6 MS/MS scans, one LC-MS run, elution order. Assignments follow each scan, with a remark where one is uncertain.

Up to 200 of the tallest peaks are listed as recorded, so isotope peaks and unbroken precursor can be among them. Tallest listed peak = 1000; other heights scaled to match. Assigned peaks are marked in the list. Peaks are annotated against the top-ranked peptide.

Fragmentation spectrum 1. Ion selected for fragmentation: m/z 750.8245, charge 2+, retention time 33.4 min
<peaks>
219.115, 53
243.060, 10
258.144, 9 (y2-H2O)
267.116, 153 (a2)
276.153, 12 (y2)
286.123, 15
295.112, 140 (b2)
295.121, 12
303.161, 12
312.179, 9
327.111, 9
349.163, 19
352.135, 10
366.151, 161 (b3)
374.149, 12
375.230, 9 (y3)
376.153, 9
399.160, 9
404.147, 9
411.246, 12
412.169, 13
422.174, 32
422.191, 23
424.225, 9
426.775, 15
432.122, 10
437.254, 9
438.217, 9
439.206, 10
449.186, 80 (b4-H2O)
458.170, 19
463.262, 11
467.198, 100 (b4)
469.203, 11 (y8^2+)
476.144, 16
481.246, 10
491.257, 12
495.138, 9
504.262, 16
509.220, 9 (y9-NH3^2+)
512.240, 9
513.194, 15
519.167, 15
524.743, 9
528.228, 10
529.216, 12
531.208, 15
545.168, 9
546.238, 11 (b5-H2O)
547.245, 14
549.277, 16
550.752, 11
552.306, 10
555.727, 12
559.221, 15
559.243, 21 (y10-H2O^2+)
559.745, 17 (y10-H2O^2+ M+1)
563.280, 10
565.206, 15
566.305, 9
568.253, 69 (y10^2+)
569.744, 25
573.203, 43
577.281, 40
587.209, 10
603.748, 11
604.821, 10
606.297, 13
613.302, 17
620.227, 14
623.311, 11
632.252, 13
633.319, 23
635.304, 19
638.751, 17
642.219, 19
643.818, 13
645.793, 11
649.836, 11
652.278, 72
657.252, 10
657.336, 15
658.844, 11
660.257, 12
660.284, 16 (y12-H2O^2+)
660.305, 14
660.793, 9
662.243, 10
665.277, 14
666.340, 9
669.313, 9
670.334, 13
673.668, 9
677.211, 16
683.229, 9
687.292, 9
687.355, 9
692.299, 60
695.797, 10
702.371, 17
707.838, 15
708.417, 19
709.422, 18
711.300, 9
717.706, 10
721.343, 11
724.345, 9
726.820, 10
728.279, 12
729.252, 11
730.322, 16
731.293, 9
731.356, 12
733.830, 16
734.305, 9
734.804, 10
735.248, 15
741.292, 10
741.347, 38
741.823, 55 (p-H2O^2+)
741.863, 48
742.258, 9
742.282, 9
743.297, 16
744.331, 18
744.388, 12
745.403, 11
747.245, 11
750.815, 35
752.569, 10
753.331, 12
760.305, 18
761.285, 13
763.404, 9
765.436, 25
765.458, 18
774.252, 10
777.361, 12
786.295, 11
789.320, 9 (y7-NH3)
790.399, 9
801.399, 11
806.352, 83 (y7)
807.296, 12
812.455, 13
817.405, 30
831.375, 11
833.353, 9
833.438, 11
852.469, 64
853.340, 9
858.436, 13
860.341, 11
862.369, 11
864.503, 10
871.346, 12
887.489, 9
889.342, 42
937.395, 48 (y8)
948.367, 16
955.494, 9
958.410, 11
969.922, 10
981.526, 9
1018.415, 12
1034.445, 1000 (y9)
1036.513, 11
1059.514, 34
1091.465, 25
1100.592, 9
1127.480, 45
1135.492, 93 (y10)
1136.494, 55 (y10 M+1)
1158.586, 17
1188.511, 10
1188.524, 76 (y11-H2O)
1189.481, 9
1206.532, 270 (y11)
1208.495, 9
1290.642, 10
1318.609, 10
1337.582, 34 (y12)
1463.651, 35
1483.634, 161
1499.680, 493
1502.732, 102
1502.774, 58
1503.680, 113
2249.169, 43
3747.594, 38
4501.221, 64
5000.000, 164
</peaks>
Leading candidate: YMATPMSDDNVEK [near certain, 99%]

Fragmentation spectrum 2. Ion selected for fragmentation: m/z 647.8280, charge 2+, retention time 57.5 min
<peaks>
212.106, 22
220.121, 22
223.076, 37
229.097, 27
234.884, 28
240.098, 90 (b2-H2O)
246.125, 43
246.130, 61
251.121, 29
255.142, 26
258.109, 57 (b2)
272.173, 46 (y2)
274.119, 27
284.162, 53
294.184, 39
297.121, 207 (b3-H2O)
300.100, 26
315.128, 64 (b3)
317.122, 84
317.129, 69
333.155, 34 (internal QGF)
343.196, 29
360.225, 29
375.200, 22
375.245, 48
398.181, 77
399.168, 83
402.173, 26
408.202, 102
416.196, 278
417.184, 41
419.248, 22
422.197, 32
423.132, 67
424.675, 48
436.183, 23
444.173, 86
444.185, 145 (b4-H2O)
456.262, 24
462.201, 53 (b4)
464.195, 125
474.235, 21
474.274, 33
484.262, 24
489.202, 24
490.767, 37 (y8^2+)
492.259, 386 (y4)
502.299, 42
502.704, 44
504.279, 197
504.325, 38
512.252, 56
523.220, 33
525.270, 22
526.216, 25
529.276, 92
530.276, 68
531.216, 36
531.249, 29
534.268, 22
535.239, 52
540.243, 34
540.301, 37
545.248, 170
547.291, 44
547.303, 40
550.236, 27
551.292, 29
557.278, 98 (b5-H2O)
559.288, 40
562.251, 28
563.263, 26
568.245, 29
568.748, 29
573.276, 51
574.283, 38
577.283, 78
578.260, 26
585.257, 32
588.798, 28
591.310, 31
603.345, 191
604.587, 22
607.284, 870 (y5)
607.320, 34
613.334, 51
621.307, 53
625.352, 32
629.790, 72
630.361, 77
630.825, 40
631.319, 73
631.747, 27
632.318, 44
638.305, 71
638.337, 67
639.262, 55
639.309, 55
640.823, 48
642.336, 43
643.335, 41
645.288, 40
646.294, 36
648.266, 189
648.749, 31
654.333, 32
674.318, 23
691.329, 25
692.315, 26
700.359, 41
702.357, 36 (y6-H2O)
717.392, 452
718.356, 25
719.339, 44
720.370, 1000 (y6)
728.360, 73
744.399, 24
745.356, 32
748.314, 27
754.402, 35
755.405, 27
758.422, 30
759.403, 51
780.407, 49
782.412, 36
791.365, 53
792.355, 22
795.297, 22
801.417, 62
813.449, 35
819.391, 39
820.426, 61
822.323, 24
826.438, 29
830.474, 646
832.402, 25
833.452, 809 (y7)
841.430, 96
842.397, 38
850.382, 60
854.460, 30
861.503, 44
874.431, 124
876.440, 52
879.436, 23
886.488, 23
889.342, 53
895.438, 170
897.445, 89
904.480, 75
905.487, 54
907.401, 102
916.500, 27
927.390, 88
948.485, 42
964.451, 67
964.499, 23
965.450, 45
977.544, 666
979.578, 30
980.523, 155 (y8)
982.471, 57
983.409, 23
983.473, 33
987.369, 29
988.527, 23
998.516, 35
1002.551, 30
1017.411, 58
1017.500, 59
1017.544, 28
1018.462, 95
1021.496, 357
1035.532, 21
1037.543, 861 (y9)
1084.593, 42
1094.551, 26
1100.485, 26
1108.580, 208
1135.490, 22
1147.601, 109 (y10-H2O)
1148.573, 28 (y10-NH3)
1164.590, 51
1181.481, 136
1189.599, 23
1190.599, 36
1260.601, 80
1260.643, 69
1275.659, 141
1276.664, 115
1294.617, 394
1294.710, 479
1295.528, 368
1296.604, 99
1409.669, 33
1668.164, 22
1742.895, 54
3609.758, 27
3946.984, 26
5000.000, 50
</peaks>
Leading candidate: EQGFLLDGYPR [near certain, 99%]

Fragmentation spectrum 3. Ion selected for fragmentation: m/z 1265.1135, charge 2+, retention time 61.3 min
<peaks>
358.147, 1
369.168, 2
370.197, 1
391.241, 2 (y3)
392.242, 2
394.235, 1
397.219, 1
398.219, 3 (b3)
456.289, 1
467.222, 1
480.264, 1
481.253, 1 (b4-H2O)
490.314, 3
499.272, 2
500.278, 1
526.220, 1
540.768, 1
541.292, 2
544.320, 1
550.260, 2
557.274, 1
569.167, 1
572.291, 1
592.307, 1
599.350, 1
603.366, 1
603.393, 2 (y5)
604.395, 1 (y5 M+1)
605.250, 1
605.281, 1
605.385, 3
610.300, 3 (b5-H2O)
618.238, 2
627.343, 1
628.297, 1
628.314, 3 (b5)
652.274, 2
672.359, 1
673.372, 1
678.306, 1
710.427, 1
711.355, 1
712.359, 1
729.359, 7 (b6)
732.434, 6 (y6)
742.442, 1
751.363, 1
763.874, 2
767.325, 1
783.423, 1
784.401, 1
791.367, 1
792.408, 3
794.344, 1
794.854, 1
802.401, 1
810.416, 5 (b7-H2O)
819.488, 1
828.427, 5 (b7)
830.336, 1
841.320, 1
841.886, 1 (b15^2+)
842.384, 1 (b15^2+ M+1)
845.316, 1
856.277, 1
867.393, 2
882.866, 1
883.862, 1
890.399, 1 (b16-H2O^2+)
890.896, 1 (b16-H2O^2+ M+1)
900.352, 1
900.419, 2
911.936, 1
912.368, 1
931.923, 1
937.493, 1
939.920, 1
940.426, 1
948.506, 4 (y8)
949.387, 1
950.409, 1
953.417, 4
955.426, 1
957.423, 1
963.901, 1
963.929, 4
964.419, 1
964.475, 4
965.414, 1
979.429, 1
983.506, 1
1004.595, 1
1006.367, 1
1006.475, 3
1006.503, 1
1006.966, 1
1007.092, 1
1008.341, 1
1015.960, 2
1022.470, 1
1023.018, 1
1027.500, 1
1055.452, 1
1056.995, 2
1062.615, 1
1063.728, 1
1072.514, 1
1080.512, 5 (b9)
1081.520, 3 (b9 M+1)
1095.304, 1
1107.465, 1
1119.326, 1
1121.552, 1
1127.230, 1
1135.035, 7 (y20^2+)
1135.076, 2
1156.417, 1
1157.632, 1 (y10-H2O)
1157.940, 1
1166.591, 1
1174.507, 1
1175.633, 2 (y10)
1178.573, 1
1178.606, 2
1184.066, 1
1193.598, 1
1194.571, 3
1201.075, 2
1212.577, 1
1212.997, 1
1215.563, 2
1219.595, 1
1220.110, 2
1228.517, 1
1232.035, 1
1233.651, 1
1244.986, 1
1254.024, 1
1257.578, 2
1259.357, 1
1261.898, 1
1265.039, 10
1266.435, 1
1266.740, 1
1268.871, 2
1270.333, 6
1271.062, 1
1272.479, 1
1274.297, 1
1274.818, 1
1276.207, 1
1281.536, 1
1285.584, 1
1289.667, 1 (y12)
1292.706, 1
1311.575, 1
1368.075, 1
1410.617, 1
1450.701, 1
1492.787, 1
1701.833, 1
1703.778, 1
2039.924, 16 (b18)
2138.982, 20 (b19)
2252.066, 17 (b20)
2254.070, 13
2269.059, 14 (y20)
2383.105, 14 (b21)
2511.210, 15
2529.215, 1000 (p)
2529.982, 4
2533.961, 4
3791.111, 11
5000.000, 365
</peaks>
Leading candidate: IFHTETVHDC[Carbamidomethyl]GGNITDELVIMK [toss-up, 60%]

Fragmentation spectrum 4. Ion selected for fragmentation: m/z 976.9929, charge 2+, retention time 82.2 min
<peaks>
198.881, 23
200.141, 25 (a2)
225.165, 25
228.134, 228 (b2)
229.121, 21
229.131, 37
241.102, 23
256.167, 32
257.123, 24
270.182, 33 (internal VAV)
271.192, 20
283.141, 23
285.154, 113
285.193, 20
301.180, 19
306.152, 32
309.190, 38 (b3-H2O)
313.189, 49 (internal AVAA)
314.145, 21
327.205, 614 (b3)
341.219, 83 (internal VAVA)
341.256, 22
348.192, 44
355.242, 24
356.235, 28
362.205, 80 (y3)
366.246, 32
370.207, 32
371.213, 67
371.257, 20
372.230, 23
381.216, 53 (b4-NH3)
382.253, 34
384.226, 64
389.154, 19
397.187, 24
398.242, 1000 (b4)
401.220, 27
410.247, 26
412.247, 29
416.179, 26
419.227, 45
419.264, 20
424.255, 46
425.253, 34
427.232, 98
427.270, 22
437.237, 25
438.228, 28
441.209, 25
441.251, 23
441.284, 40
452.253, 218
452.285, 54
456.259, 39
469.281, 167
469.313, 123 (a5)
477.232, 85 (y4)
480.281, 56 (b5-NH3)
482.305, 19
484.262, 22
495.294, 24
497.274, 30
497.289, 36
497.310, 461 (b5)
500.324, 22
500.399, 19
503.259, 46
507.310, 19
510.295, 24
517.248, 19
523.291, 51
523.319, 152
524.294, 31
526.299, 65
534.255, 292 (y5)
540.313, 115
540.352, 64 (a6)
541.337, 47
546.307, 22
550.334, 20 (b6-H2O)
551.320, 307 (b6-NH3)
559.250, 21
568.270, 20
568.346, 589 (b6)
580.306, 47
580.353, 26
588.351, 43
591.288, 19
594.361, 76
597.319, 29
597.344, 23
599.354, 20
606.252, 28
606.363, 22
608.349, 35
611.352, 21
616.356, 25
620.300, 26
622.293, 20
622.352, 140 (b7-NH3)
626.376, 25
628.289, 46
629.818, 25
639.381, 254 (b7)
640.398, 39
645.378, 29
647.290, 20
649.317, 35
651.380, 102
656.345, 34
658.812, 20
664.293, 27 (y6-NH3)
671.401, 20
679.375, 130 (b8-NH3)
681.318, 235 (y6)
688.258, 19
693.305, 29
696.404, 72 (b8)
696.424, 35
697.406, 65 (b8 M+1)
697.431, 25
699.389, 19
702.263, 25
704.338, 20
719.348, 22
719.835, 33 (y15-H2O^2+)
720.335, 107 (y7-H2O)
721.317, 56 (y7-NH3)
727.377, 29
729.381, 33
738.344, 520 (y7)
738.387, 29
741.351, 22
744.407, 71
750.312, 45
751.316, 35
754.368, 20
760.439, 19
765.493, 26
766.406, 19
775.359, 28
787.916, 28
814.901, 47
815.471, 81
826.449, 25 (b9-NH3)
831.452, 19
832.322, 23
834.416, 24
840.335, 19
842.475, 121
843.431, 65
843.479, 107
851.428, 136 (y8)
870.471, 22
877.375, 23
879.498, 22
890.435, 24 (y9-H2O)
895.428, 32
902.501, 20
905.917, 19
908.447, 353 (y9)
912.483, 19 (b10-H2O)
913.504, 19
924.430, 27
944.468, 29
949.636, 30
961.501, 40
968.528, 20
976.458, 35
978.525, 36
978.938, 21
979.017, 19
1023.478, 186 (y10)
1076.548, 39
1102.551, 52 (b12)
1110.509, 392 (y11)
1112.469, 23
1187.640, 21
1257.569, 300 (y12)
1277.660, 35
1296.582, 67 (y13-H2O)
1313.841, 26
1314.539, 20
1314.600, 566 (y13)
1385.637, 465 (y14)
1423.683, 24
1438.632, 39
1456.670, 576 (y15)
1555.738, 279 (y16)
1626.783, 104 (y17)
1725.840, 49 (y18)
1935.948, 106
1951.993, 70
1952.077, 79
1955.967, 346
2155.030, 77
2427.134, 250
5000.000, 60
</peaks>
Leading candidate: NIVAVAAGFSDGLGFGDNTK [near certain, 99%]

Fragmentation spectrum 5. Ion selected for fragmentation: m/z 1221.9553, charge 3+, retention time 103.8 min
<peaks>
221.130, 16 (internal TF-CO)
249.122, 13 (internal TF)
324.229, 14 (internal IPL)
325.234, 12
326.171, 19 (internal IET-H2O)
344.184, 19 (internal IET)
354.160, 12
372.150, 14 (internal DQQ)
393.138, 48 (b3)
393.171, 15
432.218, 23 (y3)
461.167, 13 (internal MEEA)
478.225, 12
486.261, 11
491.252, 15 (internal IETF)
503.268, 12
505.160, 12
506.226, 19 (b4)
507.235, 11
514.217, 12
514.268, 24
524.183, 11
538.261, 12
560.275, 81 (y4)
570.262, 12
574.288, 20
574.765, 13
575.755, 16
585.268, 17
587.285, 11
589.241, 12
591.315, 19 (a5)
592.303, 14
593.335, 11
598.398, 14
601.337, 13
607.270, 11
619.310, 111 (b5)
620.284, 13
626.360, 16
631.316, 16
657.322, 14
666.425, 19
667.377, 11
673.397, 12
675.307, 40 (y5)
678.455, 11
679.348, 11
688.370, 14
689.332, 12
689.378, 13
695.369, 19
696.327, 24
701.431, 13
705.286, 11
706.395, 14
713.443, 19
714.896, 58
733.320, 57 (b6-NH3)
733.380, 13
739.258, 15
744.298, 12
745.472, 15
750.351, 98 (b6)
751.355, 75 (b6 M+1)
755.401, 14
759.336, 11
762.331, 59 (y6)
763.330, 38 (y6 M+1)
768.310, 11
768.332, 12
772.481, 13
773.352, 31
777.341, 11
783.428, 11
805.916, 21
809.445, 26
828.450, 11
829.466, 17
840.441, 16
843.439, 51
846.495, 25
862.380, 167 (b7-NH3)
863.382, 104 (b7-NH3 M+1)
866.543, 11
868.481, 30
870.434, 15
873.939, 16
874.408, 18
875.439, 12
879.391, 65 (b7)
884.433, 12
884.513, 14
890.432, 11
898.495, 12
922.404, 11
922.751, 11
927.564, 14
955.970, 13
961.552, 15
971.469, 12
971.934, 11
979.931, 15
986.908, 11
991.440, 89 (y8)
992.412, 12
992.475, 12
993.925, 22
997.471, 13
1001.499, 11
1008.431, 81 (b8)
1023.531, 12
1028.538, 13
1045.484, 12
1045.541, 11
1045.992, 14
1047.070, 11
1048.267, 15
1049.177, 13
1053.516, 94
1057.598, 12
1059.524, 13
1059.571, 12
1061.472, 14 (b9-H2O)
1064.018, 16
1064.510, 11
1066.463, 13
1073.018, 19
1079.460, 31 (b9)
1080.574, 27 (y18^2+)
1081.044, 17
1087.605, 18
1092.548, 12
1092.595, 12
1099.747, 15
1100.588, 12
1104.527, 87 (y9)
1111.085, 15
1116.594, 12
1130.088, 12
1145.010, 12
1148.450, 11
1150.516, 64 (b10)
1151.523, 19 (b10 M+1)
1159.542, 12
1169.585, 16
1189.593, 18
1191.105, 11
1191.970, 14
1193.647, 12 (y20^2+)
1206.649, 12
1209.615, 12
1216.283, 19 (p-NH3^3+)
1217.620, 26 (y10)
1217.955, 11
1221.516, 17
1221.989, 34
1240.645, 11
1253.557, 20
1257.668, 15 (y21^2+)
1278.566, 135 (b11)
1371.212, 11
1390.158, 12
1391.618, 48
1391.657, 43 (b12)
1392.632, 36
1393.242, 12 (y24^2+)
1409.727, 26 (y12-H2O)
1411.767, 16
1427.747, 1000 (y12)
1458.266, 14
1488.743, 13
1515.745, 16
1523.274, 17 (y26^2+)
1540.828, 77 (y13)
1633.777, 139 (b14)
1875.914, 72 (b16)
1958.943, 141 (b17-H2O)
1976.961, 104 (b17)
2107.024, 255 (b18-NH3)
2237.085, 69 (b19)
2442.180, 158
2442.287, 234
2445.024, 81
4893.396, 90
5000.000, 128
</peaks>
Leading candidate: YDNILMEEAAQILEIETFIPLLLQTSDQQER [near certain, 99%]

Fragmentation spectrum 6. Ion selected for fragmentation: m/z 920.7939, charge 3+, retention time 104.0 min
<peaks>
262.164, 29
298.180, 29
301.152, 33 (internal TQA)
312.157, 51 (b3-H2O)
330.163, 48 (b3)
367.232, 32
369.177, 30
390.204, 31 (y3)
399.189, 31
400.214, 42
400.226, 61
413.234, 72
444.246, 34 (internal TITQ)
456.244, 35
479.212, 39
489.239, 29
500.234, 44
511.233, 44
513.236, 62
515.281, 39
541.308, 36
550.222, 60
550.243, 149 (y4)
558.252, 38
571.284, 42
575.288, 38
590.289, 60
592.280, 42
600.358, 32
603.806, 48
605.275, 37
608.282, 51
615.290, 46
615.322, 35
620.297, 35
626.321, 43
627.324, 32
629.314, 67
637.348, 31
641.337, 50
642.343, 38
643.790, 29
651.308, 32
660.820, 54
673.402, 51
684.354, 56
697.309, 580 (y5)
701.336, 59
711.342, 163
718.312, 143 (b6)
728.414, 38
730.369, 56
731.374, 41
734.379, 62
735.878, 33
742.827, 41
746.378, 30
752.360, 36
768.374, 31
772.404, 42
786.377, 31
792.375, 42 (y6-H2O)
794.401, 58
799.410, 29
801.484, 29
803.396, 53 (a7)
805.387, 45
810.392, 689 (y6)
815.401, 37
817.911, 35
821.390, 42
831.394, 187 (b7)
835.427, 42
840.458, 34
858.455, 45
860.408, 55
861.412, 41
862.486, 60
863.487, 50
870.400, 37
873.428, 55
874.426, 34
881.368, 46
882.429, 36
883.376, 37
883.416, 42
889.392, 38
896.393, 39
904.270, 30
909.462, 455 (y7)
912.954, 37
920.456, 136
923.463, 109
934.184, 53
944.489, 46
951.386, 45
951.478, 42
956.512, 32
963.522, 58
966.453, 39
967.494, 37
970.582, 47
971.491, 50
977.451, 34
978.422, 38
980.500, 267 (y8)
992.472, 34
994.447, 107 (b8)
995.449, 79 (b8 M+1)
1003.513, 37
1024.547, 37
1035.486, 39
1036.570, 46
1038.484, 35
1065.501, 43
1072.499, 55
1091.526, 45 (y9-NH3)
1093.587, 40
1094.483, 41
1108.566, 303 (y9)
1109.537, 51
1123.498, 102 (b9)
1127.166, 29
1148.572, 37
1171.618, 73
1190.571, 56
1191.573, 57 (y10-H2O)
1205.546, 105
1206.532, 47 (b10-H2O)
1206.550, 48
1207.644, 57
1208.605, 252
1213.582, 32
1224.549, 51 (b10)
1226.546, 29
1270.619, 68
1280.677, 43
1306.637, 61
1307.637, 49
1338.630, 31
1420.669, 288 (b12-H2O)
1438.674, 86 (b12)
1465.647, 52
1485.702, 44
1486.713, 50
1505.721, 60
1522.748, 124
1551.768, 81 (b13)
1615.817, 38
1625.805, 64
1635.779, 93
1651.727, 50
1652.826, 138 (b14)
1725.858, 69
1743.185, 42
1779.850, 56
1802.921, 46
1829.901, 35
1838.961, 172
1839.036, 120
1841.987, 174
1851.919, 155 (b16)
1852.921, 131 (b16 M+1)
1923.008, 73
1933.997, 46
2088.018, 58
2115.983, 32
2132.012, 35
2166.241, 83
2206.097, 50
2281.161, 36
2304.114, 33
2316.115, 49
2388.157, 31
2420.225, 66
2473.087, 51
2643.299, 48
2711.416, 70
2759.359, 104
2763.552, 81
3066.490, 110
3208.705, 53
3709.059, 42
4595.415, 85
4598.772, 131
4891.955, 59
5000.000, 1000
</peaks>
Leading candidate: LDTLC[Carbamidomethyl]DLYETLTITQAVIFC[Carbamidomethyl]NTR [near certain, 99%]

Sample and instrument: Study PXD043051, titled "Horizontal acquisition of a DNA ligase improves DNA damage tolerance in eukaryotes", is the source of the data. The sample was prepared from Adineta vaga. Experimental condition: material: whole animal soluble protein extract. The digest was prepared with trypsin. Tandem mass spectra were obtained on timsTOF Pro.